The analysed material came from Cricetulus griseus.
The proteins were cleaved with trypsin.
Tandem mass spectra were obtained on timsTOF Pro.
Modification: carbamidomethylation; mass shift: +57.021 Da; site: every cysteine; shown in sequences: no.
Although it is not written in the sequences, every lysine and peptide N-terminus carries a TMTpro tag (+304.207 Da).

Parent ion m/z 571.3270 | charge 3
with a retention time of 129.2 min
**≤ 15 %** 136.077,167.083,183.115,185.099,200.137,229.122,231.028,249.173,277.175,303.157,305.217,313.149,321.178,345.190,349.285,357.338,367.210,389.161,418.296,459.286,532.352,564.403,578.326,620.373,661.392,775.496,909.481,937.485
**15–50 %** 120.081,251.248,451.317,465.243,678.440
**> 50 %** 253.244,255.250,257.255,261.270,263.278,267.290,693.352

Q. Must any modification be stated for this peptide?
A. No modification to report.

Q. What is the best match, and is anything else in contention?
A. {"CLDPFPNLK": 0.99}

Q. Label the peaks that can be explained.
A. 451.32 -> y1, 564.40 -> y2, 678.44 -> y3, 775.50 -> y4, 465.24 -> b1, 578.33 -> b2, 693.35 -> b3, 120.08 -> immonium F

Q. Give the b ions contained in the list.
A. b1, b2 and b3.

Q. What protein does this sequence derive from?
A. Glutathione S-transferase Mu 4 (H671_1g2857, A0A061IJC4), residues 432 to 440; the same sequence is also encoded elsewhere (other genes: 1).

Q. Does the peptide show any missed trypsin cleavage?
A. None.

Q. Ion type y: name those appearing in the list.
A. y1, y2, y3 and y4.